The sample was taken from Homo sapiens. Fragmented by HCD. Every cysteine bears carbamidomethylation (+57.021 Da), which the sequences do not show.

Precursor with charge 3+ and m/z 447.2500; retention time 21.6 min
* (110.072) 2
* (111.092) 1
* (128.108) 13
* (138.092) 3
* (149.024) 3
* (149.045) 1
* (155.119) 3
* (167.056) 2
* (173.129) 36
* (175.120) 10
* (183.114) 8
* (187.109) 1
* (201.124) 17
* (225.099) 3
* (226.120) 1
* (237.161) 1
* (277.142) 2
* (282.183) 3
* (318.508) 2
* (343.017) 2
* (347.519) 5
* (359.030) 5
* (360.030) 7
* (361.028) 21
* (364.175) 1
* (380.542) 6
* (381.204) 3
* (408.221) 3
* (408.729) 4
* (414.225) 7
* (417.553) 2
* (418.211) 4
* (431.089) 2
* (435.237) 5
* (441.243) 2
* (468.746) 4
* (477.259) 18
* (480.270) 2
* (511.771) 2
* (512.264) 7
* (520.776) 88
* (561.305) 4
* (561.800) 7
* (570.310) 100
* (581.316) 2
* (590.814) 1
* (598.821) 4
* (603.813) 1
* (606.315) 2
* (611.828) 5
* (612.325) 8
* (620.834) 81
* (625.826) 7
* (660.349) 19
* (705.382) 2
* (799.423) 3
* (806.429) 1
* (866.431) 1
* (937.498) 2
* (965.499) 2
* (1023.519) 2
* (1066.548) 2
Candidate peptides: {"VTVSHRPQPYR": 0.99}
PTMs: none
Elemental formula: C59H94N20O16
Share of listed intensity explained: 82%
From protein: E3 ubiquitin-protein ligase RNF135 (RNF135, Q8IUD6)
Species: Homo sapiens
Residues the ladder does not order: P7-Q8, P9-Y10
Assigned peaks: y9++ (570.310), y8++ (520.776), y10++ (620.834), a2 (173.129), y5 (660.349), y7++ (477.259), b2 (201.124), y1 (175.120), b2-H2O (183.114), y10-NH3++ (612.325), y9-NH3++ (561.800), y8-NH3++ (512.264), y10+++ (414.225), y9+++ (380.542), y10-H2O++ (611.828), y8+++ (347.519), y3 (435.237), y6++ (408.729), y3-NH3 (418.211), y9-H2O++ (561.305), y7-NH3++ (468.746), b3-H2O (282.183), y6-NH3 (799.423), SHR internal (381.204), SH internal (225.099), VSHR internal (480.270), immonium H (110.072), y8-H2O++ (511.771), y8-NH3 (1023.519), p-H2O+++ (441.243), PQ internal (226.120), VS internal (187.109)